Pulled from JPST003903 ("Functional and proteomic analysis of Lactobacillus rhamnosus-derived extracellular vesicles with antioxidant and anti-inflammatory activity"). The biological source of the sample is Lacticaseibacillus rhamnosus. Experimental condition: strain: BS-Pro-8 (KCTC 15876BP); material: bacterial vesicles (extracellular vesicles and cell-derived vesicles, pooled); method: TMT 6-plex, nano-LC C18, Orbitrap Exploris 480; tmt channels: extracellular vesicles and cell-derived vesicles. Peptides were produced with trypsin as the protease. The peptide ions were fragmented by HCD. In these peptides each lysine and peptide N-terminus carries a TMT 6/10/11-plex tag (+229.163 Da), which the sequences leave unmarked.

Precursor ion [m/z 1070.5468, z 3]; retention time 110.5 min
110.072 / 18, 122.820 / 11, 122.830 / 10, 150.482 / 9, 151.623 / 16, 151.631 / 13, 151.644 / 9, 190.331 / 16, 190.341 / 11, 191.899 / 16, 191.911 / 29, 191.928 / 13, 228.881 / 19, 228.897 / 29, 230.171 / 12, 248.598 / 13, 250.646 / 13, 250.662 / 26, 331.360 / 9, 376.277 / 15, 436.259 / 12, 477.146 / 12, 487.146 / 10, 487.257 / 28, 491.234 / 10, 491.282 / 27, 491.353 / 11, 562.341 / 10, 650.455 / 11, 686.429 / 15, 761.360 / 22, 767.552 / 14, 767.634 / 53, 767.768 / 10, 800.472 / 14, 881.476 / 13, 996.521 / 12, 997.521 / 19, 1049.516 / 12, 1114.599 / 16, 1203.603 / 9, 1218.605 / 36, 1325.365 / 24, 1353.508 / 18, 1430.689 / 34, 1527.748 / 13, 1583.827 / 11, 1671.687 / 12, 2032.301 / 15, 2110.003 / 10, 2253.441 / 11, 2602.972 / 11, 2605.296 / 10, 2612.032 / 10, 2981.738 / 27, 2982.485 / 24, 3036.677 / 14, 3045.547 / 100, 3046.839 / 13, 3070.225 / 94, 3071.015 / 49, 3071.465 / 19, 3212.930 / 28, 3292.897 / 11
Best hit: ELTINAQDIQTVSHPDPTDDVEGEK - fairly high, 90%
Elemental formula: C131[13C]8H223N33[15N]2O51; Calculated mass: 3208.6141 Da; Precursor error: +1.4 ppm; Intensity explained: 16%; Protein: DNA polymerase III PolC-type (polC, A0AB74IC53); Residues: 308-332
Peaks accounted for:
110.072 / 18 [H immonium], 122.820 / 11 [?], 122.830 / 10 [?], 150.482 / 9 [?], 151.623 / 16 [?], 151.631 / 13 [?], 151.644 / 9 [?], 190.331 / 16 [?], 190.341 / 11 [?], 191.899 / 16 [?], 191.911 / 29 [?], 191.928 / 13 [?], 228.881 / 19 [?], 228.897 / 29 [?], 230.171 / 12 [cleaved tag], 248.598 / 13 [?], 250.646 / 13 [?], 250.662 / 26 [?], 331.360 / 9 [?], 376.277 / 15 [y1], 436.259 / 12 [?], 477.146 / 12 [?], 487.146 / 10 [?], 487.257 / 28 [?], 491.234 / 10 [?], 491.282 / 27 [?], 491.353 / 11 [?], 562.341 / 10 [y3], 650.455 / 11 [?], 686.429 / 15 [b4], 761.360 / 22 [?], 767.552 / 14 [?], 767.634 / 53 [?], 767.768 / 10 [?], 800.472 / 14 [b5], 881.476 / 13 [b14-18^2], 996.521 / 12 [b16^2], 997.521 / 19 [?], 1049.516 / 12 [?], 1114.599 / 16 [b8], 1203.603 / 9 [?], 1218.605 / 36 [y9], 1325.365 / 24 [?], 1353.508 / 18 [?], 1430.689 / 34 [y11], 1527.748 / 13 [?], 1583.827 / 11 [?], 1671.687 / 12 [?], 2032.301 / 15 [?], 2110.003 / 10 [?], 2253.441 / 11 [?], 2602.972 / 11 [?], 2605.296 / 10 [?], 2612.032 / 10 [?], 2981.738 / 27 [?], 2982.485 / 24 [?], 3036.677 / 14 [?], 3045.547 / 100 [?], 3046.839 / 13 [?], 3070.225 / 94 [?], 3071.015 / 49 [?], 3071.465 / 19 [?], 3212.930 / 28 [?], 3292.897 / 11 [?]